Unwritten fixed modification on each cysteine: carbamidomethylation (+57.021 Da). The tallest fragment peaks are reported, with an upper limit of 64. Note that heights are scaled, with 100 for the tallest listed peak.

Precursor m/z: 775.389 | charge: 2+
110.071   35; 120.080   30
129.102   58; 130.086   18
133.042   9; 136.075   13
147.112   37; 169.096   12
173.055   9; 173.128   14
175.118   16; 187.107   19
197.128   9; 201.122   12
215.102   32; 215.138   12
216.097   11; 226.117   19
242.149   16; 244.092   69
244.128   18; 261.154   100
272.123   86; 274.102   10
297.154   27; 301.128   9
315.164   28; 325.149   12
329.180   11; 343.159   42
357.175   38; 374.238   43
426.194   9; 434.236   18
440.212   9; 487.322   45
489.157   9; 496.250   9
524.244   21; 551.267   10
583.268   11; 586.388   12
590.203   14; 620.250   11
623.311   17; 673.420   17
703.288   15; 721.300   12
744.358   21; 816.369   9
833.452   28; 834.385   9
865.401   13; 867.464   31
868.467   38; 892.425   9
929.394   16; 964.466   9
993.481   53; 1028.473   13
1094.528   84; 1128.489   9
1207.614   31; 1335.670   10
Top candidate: VDGALTCCSVLINK (very strong, 99%)
Modifications: only the fixed ones
Chemical formula: C64H112N18O22S2
Monoisotopic mass: 1548.7640 Da
Bonds covered: 12 of 13
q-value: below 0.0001
Protein match: Dimethylarginine dimethylaminohydrolase 1 (DDAH1, A0A671Y2H0)
Residues: 265-278
Precursor neutral mass: 1548.763 Da
Identified fragments:
mz,ion
129.10,y(1)-H2O
130.09,y(1)-NH3
133.04,imm(C(cam))
147.11,y(1)
173.06,int DG
187.11,a(2)
197.13,int LT-H2O
215.10,b(2)
215.14,int LT
242.15,int GAL
244.09,int DGA
244.13,a(3)
261.15,y(2)
272.12,b(3)
315.16,a(4)
325.15,b(4)-H2O
343.16,b(4)
357.18,int DGAL
374.24,y(3)
487.32,y(4)
586.39,y(5)
673.42,y(6)
833.45,y(7)
993.48,y(8)
1094.53,y(9)
1207.61,y(10)
1335.67,y(12)
Likely interfering peptide: DASLHVFSDASGAM(+15.99)K/2 at m/z 776.36, with b(3) 274.10, b(5) 524.24, b(6) 623.31, y(9) 929.39, y(10) 1028.47

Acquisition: In terms of species, the sample is from Sparus aurata. Sample details: material: skin mucus; treatment: hypoxia. The protein sample was treated with trypsin for digestion. Acquisition was done on Q Exactive.